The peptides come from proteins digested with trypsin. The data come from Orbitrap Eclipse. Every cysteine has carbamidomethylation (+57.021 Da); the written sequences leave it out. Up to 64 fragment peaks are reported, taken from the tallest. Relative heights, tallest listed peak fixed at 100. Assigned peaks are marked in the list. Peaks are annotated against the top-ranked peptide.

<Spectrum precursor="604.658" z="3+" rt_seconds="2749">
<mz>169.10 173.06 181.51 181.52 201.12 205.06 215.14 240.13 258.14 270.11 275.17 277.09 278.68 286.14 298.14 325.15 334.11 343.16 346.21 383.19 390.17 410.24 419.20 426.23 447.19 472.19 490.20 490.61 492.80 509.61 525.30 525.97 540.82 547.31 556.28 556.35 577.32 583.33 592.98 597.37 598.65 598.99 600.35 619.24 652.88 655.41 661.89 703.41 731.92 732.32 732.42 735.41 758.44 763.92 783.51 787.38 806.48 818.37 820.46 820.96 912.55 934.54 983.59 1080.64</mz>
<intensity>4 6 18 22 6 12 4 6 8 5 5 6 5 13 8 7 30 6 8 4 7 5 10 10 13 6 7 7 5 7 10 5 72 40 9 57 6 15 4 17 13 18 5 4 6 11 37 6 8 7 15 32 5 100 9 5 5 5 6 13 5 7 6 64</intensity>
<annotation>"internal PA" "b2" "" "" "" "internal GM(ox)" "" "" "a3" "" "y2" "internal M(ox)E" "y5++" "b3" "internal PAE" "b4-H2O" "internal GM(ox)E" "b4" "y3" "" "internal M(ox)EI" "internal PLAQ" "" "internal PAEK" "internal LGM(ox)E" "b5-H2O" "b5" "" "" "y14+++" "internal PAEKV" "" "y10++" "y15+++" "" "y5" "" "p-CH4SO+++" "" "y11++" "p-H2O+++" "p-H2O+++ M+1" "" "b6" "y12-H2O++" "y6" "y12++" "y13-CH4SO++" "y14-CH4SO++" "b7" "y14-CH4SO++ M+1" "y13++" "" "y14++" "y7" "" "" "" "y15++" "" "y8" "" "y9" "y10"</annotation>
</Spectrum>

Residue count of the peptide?
Its length is 17 residues.

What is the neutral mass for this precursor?
Applying (m/z − 1.00728) × 3 yields 1810.952 Da.

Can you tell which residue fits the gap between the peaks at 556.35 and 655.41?
A difference of 99.06 is observed; it matches valine (V), residue mass 99.07.

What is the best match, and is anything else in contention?
- GDLGM(ox)EIPAEKVPLAQK (firm)